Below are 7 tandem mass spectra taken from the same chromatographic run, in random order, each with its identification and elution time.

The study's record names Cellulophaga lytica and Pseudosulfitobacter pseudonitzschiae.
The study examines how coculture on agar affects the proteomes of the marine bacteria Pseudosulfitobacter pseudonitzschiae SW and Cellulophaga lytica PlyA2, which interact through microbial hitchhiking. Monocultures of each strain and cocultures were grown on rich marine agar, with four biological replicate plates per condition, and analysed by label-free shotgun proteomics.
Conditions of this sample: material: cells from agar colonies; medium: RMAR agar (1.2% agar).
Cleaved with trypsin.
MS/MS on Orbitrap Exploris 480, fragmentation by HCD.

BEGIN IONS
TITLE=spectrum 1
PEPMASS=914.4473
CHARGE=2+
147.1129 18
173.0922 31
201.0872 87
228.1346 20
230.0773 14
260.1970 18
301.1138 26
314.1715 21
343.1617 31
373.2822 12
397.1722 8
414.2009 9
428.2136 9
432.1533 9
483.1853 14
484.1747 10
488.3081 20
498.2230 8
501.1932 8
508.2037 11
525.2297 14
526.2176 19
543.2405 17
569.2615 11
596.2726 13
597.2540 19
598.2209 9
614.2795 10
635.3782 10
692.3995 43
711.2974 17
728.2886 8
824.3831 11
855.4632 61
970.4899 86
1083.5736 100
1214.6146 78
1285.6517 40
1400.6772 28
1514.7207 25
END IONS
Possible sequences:
1. AELNDAMLDYGFDIIK (0.99)
Assigned peaks:
y1 147.1129
a2 173.0922
b2 201.0872
internal-LN 228.1346
internal-ND 230.0773
y2 260.1970
internal-NDA 301.1138
b3 314.1715
internal-LND 343.1617
y3 373.2822
internal-LNDA 414.2009
b4 428.2136
internal-NDAM 432.1533
internal-DYGF 483.1853
y4 488.3081
b5-H2O 525.2297
b5-NH3 526.2176
b5 543.2405
b6-H2O 596.2726
b6-NH3 597.2540
b6 614.2795
y5 635.3782
y6 692.3995
b7-NH3 728.2886
y7 855.4632
y8 970.4899
y9 1083.5736
y10 1214.6146
y11 1285.6517
y12 1400.6772
y13 1514.7207
Eluted at 46.3 min

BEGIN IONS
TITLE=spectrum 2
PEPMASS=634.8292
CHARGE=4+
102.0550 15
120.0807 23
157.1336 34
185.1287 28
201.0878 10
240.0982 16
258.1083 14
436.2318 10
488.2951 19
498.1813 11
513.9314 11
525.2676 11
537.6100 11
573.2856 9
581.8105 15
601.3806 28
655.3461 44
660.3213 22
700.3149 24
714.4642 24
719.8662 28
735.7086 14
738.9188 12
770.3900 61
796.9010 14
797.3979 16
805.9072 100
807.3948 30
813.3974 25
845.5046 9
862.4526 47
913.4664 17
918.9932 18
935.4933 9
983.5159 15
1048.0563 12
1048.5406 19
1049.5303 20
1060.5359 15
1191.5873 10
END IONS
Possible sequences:
1. LAEQEELIATEFLNKFSHFNR (0.99)
Assigned peaks:
imm(E) 102.0550
imm(F) 120.0807
a2 157.1336
b2 185.1287
internal-AE 201.0878
internal-EQ-H2O 240.0982
internal-EQ 258.1083
y3 436.2318
y12+++ 513.9314
y8++ 525.2676
y13+++ 537.6100
y4 573.2856
y9++ 581.8105
y10++ 655.3461
y5 660.3213
b6 700.3149
y11++ 719.8662
y12++ 770.3900
y13-H2O++ 796.9010
y13-NH3++ 797.3979
y13++ 805.9072
y6 807.3948
b7 813.3974
y14++ 862.4526
y15++ 918.9932
y7 935.4933
y16++ 983.5159
y8 1049.5303
Eluted at 47.0 min

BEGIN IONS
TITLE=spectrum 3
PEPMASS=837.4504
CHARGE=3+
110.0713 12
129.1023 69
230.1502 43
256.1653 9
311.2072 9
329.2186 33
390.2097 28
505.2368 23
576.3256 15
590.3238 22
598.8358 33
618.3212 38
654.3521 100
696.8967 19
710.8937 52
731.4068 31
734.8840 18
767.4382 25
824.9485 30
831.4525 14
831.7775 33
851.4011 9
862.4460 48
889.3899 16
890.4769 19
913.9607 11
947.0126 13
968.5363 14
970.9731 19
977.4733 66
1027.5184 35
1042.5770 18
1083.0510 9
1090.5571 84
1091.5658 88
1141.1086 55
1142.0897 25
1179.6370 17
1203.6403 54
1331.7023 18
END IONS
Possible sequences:
1. TKVKLDEIDHQILDMLIDNTR (0.99)
Assigned peaks:
imm(H) 110.0713
b2 230.1502
b3-H2O 311.2072
b3 329.2186
y3 390.2097
y4 505.2368
b10++ 590.3238
y5 618.3212
b11++ 654.3521
b12++ 710.8937
y6 731.4068
y12++ 734.8840
b13++ 767.4382
b14++ 824.9485
parent-H2O+++ 831.4525
parent-NH3+++ 831.7775
y7 862.4460
b15++ 890.4769
b16++ 947.0126
y16++ 970.9731
y8 977.4733
y17++ 1027.5184
b9 1042.5770
y18-NH3++ 1083.0510
y9 1090.5571
y18++ 1091.5658
b10 1179.6370
y10 1203.6403
y11 1331.7023
Eluted at 43.3 min

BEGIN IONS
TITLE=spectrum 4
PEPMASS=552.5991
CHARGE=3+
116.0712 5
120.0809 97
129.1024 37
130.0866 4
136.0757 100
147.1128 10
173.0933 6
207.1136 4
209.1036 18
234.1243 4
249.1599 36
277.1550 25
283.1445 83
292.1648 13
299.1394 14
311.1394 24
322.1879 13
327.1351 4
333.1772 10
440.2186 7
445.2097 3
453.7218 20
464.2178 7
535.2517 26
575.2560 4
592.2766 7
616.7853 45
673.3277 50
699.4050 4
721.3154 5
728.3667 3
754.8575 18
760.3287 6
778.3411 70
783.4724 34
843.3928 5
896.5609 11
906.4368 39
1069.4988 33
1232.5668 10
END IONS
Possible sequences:
1. FYLYYKGEQMGEK (0.99)
Assigned peaks:
imm(F) 120.0809
y1-H2O 129.1024
y1-NH3 130.0866
imm(Y) 136.0757
y1 147.1128
internal-YL-CO 249.1599
internal-YL 277.1550
a2 283.1445
internal-YK 292.1648
internal-YY-CO 299.1394
b2 311.1394
internal-YY 327.1351
y3 333.1772
internal-YLY 440.2186
y8-NH3++ 445.2097
y8++ 453.7218
y4 464.2178
y9++ 535.2517
y5-NH3 575.2560
y5 592.2766
y10++ 616.7853
y11++ 673.3277
y6 721.3154
y12++ 754.8575
y7-H2O 760.3287
y7 778.3411
y8 906.4368
y9 1069.4988
y10 1232.5668
Eluted at 27.2 min

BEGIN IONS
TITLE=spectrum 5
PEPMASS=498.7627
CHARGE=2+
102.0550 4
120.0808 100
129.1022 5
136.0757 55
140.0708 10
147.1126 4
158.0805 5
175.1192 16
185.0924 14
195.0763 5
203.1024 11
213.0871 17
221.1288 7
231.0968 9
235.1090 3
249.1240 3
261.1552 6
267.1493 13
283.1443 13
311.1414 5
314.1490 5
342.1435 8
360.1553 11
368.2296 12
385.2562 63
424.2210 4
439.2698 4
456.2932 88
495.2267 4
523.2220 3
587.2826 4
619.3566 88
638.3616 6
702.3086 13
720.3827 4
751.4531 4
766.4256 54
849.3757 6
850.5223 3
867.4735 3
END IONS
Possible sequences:
1. ETFYAPLR (0.99)
Assigned peaks:
a1 102.0550
imm(F) 120.0808
imm(Y) 136.0757
y1 175.1192
a2 203.1024
b2-H2O 213.0871
internal-TF-CO 221.1288
b2 231.0968
internal-YA 235.1090
internal-TF 249.1240
internal-FY-CO 283.1443
internal-FY 311.1414
b3-H2O 360.1553
y3-NH3 368.2296
y3 385.2562
y4-NH3 439.2698
y4 456.2932
b4-H2O 523.2220
y5 619.3566
y6 766.4256
y7 867.4735
Apparently also in the isolation window: FFDYYNK, 2+, precursor 498.73. Ions: y1 147.1126, y2 261.1552, y3 424.2210, y4 587.2826, y5 702.3086, y6 849.3757
Eluted at 27.0 min

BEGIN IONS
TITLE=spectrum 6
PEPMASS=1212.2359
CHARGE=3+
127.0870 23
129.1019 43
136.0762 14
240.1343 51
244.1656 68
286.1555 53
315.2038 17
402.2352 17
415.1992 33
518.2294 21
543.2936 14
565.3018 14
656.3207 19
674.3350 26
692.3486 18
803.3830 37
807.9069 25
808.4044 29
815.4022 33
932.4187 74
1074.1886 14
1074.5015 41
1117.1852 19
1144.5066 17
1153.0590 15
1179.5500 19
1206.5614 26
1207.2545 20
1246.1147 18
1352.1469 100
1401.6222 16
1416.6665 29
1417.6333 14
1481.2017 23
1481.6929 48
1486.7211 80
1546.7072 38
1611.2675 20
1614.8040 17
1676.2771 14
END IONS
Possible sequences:
1. VWEKMEEPDWANVNYEKPDFQAISYYSAPK (0.99)
Assigned peaks:
y1-H2O 129.1019
imm(Y) 136.0762
y2 244.1656
b2 286.1555
y3 315.2038
y4 402.2352
b3 415.1992
internal-EKME 518.2294
b4 543.2936
y5 565.3018
b5-H2O 656.3207
b5 674.3350
b6 803.3830
y14++ 807.9069
y14++ isotope 808.4044
y7 815.4022
b7 932.4187
y28+++ 1117.1852
b9 1144.5066
y20++ 1153.0590
parent-NH3+++ 1206.5614
y21++ 1246.1147
y23++ 1352.1469
b11 1401.6222
y24++ 1416.6665
y25++ 1481.2017
y25++ isotope 1481.6929
y13 1486.7211
y26++ 1546.7072
y14 1614.8040
Eluted at 36.9 min

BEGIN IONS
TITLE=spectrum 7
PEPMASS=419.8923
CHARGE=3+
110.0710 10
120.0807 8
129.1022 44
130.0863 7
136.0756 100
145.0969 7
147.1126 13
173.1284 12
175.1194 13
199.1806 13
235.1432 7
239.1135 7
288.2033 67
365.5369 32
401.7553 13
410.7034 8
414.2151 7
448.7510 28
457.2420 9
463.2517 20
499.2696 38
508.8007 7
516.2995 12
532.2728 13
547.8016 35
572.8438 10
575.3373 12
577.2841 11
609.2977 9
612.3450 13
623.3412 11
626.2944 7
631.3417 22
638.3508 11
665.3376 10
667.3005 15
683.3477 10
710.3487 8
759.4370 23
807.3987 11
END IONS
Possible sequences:
1. YPTHKVEDIR (0.99)
Assigned peaks:
imm(H) 110.0710
imm(Y) 136.0756
y1 175.1194
internal-TH 239.1135
y2 288.2033
y9+++ 365.5369
parent-NH3+++ 414.2151
y7++ 448.7510
y4 532.2728
y9++ 547.8016
y5 631.3417
y6 759.4370
Eluted at 10.4 min